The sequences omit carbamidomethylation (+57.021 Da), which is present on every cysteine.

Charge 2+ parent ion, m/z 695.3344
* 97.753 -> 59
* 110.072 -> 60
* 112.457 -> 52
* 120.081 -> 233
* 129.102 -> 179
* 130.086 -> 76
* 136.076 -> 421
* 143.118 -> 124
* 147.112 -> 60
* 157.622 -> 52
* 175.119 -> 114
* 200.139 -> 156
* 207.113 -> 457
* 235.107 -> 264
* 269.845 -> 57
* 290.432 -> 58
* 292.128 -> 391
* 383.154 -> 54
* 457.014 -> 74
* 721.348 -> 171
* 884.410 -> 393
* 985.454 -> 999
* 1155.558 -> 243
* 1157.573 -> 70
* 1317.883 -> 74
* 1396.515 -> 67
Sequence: AYGITYWCLSR [99%]
Calculated mass: 1388.6547 Da; Precursor mass error: -0.3 ppm; Matched intensity: 70%; Bonds covered: 6 of 10; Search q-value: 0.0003; Observed mass: 1388.654 Da
Peak identities:
985.454 → y7
207.113 → a2
136.076 → imm. Y
884.410 → y6
292.128 → b3
235.107 → b2
1155.558 → y9
721.348 → y5
175.119 → y1

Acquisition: Species sampled: Flavobacterium johnsoniae. Conditions of this sample: strain: CJ1827 (streptomycin-resistant derivative of ATCC 17061); material: cell lysate; medium: Casitone Yeast Extract (CYE); extract: anti-GFP co-immunoprecipitation after DSSO cross-linking. For digestion, trypsin was used. Mass spectrometer used: Q Exactive Plus. Multiply charged fragments may be listed at their singly charged m/z, since the data were charge-deconvoluted.